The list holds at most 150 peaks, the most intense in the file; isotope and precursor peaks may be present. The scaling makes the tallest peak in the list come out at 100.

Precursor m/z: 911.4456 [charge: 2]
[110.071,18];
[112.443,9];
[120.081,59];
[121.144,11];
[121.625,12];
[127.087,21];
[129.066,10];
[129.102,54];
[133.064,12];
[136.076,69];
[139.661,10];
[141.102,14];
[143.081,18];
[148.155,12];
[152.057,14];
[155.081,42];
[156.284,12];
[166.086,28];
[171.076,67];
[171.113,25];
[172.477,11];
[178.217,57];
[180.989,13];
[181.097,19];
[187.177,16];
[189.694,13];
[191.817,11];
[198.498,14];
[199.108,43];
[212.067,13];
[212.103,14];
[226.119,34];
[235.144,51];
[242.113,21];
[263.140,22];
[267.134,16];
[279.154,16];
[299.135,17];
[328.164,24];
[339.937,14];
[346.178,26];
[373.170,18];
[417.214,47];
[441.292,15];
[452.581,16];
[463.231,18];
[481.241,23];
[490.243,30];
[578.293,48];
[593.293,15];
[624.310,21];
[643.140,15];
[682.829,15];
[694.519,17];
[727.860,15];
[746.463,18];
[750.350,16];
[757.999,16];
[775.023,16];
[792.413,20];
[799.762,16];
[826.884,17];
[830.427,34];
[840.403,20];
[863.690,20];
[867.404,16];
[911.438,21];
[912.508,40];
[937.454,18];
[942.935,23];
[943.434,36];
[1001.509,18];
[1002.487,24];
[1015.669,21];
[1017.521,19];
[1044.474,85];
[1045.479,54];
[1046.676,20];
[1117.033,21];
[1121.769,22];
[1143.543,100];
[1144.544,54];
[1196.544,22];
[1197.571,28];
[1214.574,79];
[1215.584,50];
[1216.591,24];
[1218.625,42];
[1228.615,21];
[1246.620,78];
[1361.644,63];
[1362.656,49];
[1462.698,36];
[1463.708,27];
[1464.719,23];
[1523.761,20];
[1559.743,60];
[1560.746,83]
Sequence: VYPTFAVTARGDGYGTF (high)
Monoisotopic mass: 1820.8733 Da
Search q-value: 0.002
Protein match: APOBEC1 complementation factor (A1CF, Q9NQ94)
Residues: 578-594
Organism: Homo sapiens
Interpreted peaks: 120.081 [immonium F]; 136.076 [immonium Y]; 166.086 [y1]; 235.144 [a2]; 263.140 [b2]; 267.134 [y2]; 328.164 [int(PTF-H2O)]; 346.178 [int(PTF)]; 417.214 [int(PTFA)]; 911.438 [p 2+]; 943.434 [y9]; 1044.474 [y10]; 1045.479 [y10 isotope]; 1143.543 [y11]; 1144.544 [y11 isotope]; 1214.574 [y12]; 1215.584 [y12 isotope]; 1216.591 [y12 2nd isotope]; 1361.644 [y13]; 1362.656 [y13 isotope]; 1462.698 [y14]; 1463.708 [y14 isotope]; 1464.719 [y14 2nd isotope]; 1559.743 [y15]; 1560.746 [y15 isotope]

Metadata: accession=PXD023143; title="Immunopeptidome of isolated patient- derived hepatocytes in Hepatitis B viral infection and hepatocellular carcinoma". Taxon: Homo sapiens. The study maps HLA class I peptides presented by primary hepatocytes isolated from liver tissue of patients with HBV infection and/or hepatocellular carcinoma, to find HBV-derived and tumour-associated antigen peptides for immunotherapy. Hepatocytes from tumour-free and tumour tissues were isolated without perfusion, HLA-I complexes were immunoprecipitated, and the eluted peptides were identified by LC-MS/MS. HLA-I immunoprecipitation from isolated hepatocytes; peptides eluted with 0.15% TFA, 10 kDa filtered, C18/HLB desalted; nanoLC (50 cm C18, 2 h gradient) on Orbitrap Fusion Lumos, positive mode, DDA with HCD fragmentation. Recorded for this sample: extract: HLA-I bound peptides (immunoprecipitation). The spectra come from peptides that were not subjected to protease digestion. Acquisition: HCD on Orbitrap Fusion Lumos.